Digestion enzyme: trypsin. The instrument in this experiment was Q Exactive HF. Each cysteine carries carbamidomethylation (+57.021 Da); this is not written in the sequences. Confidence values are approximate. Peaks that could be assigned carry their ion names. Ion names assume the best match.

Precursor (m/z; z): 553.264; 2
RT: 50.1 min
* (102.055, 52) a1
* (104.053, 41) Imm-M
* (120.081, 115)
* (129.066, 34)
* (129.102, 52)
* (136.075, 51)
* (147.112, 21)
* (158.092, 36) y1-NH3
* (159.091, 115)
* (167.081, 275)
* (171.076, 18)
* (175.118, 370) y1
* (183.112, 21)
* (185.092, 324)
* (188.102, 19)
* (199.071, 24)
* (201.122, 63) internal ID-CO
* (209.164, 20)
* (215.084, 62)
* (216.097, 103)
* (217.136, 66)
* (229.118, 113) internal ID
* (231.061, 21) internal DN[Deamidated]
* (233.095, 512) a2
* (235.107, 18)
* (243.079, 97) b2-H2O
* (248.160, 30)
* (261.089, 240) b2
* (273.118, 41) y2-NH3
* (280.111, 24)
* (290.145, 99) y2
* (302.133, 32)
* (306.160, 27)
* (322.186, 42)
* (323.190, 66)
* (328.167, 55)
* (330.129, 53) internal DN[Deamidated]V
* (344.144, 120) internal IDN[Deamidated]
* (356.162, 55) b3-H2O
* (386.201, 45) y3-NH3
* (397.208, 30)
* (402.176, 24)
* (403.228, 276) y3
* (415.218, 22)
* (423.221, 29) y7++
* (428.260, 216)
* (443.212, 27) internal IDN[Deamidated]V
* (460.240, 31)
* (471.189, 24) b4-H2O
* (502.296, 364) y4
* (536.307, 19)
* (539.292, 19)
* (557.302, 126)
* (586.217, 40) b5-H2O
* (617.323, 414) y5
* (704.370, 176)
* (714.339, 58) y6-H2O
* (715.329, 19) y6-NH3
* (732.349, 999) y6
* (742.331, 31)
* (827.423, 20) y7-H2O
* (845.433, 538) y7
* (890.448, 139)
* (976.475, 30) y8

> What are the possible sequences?
EMIDN[Deamidated]VLDR (99%)

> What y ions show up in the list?
y1, y2, y3, y4, y5, y6, y7 and y8.

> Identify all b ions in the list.
b2.

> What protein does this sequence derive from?
Tubulin alpha chain (LOC116300990, A0A6P8IGD7, Actinia tenebrosa), residues 237 to 245.

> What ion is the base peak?
It is y6 at m/z 732.349: the last 6 residues (DNVLDR), charge 1+.